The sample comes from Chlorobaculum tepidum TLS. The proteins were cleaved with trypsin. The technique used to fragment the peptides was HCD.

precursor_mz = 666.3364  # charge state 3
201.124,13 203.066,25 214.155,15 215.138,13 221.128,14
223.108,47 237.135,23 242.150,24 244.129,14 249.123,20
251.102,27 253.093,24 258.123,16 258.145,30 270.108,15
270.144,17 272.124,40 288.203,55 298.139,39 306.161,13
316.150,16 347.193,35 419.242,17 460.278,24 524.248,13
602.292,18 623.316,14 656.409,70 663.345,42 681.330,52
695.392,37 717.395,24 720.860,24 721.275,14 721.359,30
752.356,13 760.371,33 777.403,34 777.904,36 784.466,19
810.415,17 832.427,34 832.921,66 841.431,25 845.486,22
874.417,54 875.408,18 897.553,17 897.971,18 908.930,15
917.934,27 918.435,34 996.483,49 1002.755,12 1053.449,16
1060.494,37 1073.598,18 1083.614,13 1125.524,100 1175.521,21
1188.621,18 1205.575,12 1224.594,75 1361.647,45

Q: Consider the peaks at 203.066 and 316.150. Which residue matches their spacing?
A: Difference 113.084, in line with leucine or isoleucine (L/I) (residue mass 113.084).

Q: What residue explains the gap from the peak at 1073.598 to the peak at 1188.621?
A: Taking the difference yields 115.023, in agreement with aspartate (D), residue mass 115.027.

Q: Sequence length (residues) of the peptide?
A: 17 residues long.

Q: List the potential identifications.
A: DSIQIDHDEVKAWIAEK
Estimated confidence: confident

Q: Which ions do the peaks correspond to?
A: b2 (203.066), y2-H2O (258.145), b3-H2O (298.139), b3 (316.150), y3 (347.193), y4 (460.278), y11(2+) (663.345), y6 (717.395), y12(2+) (720.860), y12(2+) M+1 (721.359), y13(2+) (777.403), y13(2+) M+1 (777.904), y14-H2O(2+) (832.427), y14-NH3(2+) (832.921), y14(2+) (841.431), y7 (845.486), y15(2+) (897.971), b9 (1053.449), y9 (1073.598), y10 (1188.621)
Further peaks fit a co-eluting peptide: YSGTEVHVEGEDYLIMR, charge 3, m/z 666.65; its peaks: b2 (251.102), y2 (306.161), y3 (419.242), y5 (695.392), y6 (810.415), y8 (996.483), y9 (1125.524), y10 (1224.594), y11 (1361.647)